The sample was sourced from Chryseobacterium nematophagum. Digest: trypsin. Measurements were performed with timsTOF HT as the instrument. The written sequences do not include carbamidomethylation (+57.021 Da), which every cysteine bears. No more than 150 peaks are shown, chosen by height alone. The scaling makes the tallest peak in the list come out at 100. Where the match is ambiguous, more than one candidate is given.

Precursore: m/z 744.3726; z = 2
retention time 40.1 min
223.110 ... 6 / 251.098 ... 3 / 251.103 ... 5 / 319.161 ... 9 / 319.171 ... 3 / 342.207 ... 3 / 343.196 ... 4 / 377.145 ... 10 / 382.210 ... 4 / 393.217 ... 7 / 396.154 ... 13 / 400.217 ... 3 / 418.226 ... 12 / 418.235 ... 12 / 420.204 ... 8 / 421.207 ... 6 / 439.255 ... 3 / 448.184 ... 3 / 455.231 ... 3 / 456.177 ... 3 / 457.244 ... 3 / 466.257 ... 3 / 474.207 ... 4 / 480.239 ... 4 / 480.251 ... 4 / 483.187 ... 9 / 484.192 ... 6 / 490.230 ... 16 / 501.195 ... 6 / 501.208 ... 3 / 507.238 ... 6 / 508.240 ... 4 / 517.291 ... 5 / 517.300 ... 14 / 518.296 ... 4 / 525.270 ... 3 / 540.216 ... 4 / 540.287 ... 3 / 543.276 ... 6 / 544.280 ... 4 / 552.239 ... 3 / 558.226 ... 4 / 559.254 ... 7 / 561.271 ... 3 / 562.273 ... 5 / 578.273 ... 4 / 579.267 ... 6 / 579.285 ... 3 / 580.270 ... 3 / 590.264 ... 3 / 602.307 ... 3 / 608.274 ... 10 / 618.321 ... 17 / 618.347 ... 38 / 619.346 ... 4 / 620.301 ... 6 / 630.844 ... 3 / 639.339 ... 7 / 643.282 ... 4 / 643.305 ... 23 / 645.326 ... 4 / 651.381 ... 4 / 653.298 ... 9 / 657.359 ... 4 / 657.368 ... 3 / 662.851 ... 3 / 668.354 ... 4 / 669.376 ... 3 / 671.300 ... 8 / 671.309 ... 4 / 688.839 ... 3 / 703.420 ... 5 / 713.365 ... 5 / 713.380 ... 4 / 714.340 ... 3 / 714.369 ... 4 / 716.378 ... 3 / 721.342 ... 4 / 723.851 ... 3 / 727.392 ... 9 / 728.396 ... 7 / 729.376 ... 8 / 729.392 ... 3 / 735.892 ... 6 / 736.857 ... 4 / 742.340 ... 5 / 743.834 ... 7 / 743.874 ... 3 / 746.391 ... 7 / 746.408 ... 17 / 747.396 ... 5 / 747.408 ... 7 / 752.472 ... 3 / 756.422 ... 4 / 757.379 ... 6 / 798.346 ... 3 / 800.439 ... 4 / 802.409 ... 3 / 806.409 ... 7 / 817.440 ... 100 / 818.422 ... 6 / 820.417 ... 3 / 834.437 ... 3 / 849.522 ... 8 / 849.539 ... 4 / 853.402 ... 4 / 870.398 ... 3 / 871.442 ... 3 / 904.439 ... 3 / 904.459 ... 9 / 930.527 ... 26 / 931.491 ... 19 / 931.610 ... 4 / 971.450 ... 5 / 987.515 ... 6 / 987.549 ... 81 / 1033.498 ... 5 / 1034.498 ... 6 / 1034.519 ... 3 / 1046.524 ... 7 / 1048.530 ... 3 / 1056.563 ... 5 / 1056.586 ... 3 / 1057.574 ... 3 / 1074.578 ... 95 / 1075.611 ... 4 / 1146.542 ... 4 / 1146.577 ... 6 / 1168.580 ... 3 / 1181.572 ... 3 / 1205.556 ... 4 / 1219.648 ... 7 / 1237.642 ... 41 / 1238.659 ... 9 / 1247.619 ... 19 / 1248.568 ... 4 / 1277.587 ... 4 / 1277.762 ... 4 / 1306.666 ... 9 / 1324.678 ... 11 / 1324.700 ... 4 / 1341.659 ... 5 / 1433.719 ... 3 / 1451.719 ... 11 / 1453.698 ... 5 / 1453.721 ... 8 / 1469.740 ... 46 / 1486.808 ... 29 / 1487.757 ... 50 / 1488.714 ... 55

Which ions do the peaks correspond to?
y8 at 817.440, y11 at 1074.578, y10 at 987.549, y12 at 1237.642, y6 at 618.347, y9 at 930.527, a6 at 643.305, y7 at 746.408, y5 at 517.300, b3-H2O at 396.154, y4 at 418.226, y13 at 1324.678, b6-H2O at 653.298, b4-H2O at 483.187, y13-H2O at 1306.666, y3 at 319.161, b6 at 671.300, y7-NH3 at 729.376, y12-H2O at 1219.648, y7 isotope at 747.408, b4 at 501.195, internal-YSGL at 421.207, a2 at 223.110, b2 at 251.103, b7 at 742.340, b9 at 971.450, y11-H2O at 1056.563, y6 isotope at 619.346, b5 at 558.226, b5-H2O at 540.216, y11-H2O isotope at 1057.574, b8 at 870.398, y4-H2O at 400.217, y13^2 at 662.851

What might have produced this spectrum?
YSYSGLAQTVVDGK
Probability: 0.99

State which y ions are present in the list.
y3, y4, y5, y6, y7, y8, y9, y10, y11, y12 and y13.

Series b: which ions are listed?
b2, b4, b5, b6, b7, b8 and b9.